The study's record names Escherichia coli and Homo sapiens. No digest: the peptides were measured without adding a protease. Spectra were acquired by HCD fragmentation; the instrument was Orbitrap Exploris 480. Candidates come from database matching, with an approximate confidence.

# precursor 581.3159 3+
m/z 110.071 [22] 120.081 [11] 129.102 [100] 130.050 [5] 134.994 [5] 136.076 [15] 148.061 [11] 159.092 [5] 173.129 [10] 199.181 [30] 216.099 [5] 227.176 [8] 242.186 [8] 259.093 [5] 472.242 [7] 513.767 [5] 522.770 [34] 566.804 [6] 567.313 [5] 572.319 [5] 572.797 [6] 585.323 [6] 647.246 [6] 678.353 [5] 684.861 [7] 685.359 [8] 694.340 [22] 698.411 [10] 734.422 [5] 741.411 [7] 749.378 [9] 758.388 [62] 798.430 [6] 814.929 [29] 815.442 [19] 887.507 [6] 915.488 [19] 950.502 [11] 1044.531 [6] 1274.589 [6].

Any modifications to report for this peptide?
No reportable modification.

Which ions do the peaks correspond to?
[(130.050, "y1-H2O"), (148.061, "y1"), (199.181, "a2"), (227.176, "b2"), (242.186, "internal-LK"), (259.093, "y2-H2O"), (472.242, "internal-KIDD"), (513.767, "y9-H2O 2+"), (522.770, "y9 2+"), (694.340, "y12 2+"), (698.411, "b6"), (749.378, "y13-H2O 2+"), (758.388, "y13 2+"), (814.929, "y14 2+"), (1044.531, "y9"), (1274.589, "y11")]

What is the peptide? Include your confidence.
ILKIDDIRKPGESEE, probability 0.99